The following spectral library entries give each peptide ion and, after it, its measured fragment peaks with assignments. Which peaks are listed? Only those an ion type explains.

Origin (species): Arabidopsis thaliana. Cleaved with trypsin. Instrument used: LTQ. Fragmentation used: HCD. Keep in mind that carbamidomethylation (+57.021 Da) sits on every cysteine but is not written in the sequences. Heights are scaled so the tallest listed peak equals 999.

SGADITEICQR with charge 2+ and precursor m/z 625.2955
145.061(383) "b2"
175.119(374) "y1"
216.098(255) "b3"
244.092(95) "internal GAD"
331.124(708) "b4"
416.215(176) "a5"
444.208(88) "b5"
463.208(223) "y3"
576.292(304) "y4"
705.334(309) "y5"
806.381(999) "y6"
919.468(203) "y7"
1034.487(165) "y8"
Probability: 99%

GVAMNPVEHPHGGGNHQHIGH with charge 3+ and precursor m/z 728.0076
104.053(135) "M immonium"
110.071(232) "H immonium"
129.102(857) "a2"
156.076(310) "y1"
157.097(743) "b2"
175.090(176) "internal AM-CO"
203.084(166) "internal AM"
213.098(367) "y2"
228.134(999) "b3"
246.090(135) "internal MN"
317.127(134) "internal AMN"
326.178(205) "y3"
624.291(252) "y12++"
692.818(178) "y13++"
846.889(128) "y16-NH3++"
855.401(913) "y16++"
903.914(114) "y17-NH3++"
912.423(361) "y17++"
977.944(115) "y18++"
1013.462(285) "y10"
1247.573(294) "y12"
Probability: 99%